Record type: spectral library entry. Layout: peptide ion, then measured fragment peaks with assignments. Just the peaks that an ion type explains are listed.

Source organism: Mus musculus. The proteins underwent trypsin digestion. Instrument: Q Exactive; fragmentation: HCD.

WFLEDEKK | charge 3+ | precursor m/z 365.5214
120.081 999 Imm-F
129.102 994 y1-18
130.087 400 y1-17
147.113 613 y1
159.092 769 Imm-W
193.624 264 y3-18(2+)
275.208 162 y2
386.242 102 y3-18
404.250 84 y3
519.279 101 y4
630.313 94 y5-18
648.320 182 y5
761.405 97 y6
Est. probability: 0.99

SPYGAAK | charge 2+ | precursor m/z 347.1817
129.066 64 internal GA
129.102 532 y1-18
130.087 491 y1-17
136.076 999 Imm-Y
147.113 580 y1
157.097 364 a2
185.092 142 b2
201.124 129 y2-17
218.150 197 y2
221.091 184 internal YG
289.187 76 y3
292.129 254 internal YGA
303.666 185 y6(2+)
318.146 81 internal PYG
338.178 90 parent-18(2+)
389.182 72 internal PYGA
492.242 115 y5-17
509.272 437 y5
606.326 58 y6
Est. probability: 0.95

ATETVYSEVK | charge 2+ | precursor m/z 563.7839
129.102 799 y1-18
130.087 544 y1-17
136.076 825 Imm-Y
145.097 695 a2
147.113 797 y1
155.081 756 b2-18
173.092 518 b2
213.087 636 internal TE-18
217.082 358 internal SE
231.097 158 internal TE
246.181 689 y2
316.148 142 internal SEV
357.214 325 y3-18
462.257 542 y4
625.320 999 y5
724.385 437 y6
825.434 700 y7
954.486 155 y8
Est. probability: 0.99